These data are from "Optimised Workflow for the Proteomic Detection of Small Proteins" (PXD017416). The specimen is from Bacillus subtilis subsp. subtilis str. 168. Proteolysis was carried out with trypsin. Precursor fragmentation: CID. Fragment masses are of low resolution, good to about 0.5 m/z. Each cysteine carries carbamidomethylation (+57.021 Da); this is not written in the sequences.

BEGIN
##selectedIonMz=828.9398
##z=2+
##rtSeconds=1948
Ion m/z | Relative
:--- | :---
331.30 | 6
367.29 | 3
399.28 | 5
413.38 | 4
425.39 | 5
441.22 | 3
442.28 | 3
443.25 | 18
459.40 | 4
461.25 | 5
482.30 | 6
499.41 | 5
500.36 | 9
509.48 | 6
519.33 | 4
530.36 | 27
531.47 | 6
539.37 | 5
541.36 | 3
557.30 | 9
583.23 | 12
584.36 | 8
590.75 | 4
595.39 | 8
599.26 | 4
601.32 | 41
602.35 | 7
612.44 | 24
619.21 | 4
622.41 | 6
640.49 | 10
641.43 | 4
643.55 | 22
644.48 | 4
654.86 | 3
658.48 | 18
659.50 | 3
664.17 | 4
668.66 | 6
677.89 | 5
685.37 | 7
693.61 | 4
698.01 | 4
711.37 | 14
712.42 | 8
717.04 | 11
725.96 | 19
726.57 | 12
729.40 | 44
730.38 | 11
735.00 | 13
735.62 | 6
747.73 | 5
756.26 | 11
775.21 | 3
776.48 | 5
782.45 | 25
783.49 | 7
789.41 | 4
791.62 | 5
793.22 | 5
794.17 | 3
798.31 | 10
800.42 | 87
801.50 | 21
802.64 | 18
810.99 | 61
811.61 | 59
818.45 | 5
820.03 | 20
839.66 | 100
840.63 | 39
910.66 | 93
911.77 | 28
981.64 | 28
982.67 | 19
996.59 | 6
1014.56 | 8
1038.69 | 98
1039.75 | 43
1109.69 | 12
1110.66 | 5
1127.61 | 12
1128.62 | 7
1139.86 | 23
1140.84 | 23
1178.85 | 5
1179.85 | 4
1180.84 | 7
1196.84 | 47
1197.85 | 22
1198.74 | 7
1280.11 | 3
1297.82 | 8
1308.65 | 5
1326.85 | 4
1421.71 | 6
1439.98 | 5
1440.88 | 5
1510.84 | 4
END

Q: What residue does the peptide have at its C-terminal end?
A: K, that is, lysine.

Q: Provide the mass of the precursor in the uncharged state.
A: It is 1655.865 Da, since (m/z − 1.00728) × 2 gives that value.

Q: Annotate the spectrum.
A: y3 331.30, y4 459.40, y5 530.36, y6 643.55, y8 839.66, y9 910.66, y10 981.64, y11 1038.69, y12 1139.86, y13 1196.84, y14 1297.82, y17 2+ 735.00, b6 461.25, b11 818.45, b13 1014.56, b14 1127.61, b16 1326.85, b18 1510.84, y4-NH3 442.28, y13-H2O 1178.85, y14-H2O 2+ 640.49, y17-H2O 2+ 725.96, b6-H2O 443.25, b7-H2O 500.36, b8-H2O 601.32, b10-H2O 729.40, b13-H2O 996.59, b14-H2O 1109.69, b16-H2O 1308.65, b11-H2O or y18 2+ 800.42, p-H2O 2+ 820.03, y5 isotope 531.47, y6 isotope 644.48, b10-H2O isotope 730.38, y8 isotope 840.63, y9 isotope 911.77, y10 isotope 982.67, y11 isotope 1039.75, b14-H2O isotope 1110.66, b14 isotope 1128.62, y13 isotope 1197.85

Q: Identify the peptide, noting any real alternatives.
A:
  GMGGGTGTGAAPVIAQIAK (prob. 99%)

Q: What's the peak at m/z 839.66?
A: m/z 839.66 is y8: the last 8 residues (PVIAQIAK), charge 1+.